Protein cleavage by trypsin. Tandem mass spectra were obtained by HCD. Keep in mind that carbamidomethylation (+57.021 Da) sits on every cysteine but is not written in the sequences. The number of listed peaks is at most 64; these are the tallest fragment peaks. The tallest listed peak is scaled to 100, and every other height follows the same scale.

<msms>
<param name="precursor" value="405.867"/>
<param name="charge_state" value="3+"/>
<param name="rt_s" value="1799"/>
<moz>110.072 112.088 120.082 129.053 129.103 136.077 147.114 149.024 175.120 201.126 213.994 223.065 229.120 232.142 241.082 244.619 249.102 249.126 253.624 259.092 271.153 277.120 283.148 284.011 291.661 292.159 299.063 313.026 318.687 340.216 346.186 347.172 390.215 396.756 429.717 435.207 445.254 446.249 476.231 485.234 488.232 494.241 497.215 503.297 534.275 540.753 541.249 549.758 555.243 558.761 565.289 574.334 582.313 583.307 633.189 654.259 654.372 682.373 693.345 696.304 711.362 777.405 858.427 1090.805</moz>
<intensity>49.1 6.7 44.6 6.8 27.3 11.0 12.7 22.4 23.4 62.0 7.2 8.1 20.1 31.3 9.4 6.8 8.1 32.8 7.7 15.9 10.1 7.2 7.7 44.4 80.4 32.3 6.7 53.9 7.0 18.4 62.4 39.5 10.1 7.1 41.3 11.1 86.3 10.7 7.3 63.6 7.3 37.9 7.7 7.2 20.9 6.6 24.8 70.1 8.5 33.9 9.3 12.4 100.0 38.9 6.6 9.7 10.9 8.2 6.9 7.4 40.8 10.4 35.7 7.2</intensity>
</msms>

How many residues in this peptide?
10 residues long.

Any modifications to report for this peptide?
Yes, the peptide is modified: deamidation on Q2.

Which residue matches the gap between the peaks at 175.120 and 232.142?
With a residue mass of 57.021, glycine (G) matches the gap of 57.022.

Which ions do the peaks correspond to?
{"175.120": "y1 +R", "232.142": "y2 +G", "346.186": "y3 +N", "445.254": "y4 +V", "582.313": "y5 +H", "291.661": "y5^2+", "711.362": "y6 +E", "858.427": "y7 +F", "429.717": "y7^2+", "494.241": "y8^2+ +E", "558.761": "y9^2+ +Q(deam)", "229.120": "b2 +VQ(deam)", "565.289": "y5-17", "283.148": "y5-17^2+", "693.345": "y6-18", "485.234": "y8-18^2+", "549.758": "y9-18^2+", "201.126": "a2", "241.082": "Q(deam)E-18 internal", "249.126": "EF-28 internal", "259.092": "Q(deam)E internal", "277.120": "EF internal", "110.072": "H immonium", "112.088": "R-17 immonium", "120.082": "F immonium"}

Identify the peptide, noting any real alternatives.
VQ(deam)EFEHVNGR
Assignment confidence: 99%
Not ruled out: none

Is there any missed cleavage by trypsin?
Missed cleavages: none.

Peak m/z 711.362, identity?
It is y6 at m/z 711.362: the last 6 residues (EHVNGR), charge 1+.

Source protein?
Chromodomain-helicase-DNA-binding protein 4 (CHD4, Q14839), residues 1506 to 1515.

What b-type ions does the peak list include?
b2.